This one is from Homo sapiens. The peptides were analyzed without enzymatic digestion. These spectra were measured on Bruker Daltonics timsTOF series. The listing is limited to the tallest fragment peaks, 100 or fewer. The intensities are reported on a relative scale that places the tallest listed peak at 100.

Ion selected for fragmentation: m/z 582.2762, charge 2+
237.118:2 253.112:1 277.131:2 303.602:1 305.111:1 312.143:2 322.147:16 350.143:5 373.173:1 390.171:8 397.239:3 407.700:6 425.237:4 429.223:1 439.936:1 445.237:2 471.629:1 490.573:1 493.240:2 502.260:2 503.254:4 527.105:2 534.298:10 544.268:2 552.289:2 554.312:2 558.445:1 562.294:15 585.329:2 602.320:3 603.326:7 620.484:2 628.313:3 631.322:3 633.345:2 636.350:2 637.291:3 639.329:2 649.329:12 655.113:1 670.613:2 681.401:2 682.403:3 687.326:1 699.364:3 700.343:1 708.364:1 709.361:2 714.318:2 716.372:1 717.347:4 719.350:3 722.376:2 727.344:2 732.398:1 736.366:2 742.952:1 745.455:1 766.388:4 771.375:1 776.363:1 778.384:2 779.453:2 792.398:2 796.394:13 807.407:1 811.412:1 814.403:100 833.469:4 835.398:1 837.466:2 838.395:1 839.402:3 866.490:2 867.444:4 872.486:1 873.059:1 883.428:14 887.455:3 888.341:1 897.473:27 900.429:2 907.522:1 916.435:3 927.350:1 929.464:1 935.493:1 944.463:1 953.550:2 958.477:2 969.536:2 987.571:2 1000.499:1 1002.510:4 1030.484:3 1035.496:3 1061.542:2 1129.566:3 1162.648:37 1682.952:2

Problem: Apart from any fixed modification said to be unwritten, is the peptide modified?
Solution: None to report.

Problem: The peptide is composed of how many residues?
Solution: Number of residues: 9.

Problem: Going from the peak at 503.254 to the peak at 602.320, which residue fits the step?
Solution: They sit 99.066 apart, and that matches valine (V) (residue mass 99.068).

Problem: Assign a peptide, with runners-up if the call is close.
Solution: {"YWPDVIHSF": "99%"}

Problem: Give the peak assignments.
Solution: 253.112: y2 +SF | 390.171: y3 +H | 503.254: y4 +I | 602.320: y5 +V | 717.347: y6 +D | 814.403: y7 +P | 407.700: y7^2 | 350.143: b2 +YW | 796.394: y7-H2O | 322.147: a2 | 425.237: internal-PDVI | 562.294: internal-PDVIH | 649.329: internal-PDVIHS
Likely co-fragmented peptide: TYTDRVFFL/2 at m/z 581.30, with 637.291: b5 | 681.401: y5 | 883.428: b7 | 897.473: y7 | 1030.484: b8